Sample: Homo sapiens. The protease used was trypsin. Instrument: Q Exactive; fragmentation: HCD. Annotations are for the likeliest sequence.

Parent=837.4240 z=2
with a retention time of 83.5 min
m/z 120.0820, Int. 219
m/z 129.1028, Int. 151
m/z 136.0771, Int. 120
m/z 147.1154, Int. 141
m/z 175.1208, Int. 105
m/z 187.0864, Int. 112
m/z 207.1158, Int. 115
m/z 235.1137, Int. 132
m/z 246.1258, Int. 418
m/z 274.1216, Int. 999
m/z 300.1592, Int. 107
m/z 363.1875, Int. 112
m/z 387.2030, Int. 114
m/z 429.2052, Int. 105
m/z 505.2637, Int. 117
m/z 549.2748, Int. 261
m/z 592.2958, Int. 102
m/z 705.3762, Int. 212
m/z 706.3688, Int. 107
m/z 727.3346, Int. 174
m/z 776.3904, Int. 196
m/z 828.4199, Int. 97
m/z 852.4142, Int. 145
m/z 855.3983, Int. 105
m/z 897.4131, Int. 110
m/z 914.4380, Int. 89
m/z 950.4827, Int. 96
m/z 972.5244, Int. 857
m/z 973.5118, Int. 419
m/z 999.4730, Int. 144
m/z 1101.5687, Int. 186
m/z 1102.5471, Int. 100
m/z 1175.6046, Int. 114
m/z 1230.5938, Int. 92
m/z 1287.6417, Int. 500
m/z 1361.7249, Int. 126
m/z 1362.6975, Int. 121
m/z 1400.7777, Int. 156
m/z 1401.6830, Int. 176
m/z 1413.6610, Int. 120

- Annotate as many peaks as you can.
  {"y1": 147.1154, "y3": 363.1875, "y4": 549.2748, "y6": 705.3762, "y7": 776.3904, "y9": 972.5244, "y10": 1101.5687, "y11": 1230.5938, "y12": 1287.6417, "b2": 274.1216, "b3": 387.2030, "y1-H2O": 129.1028, "a2": 246.1258, "parent-H2O²⁺": 828.4199, "int(LGE)": 300.1592, "int(LGEE)": 429.2052}

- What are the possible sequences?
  {"SWLGEEPVAGVWSEK": "confident"}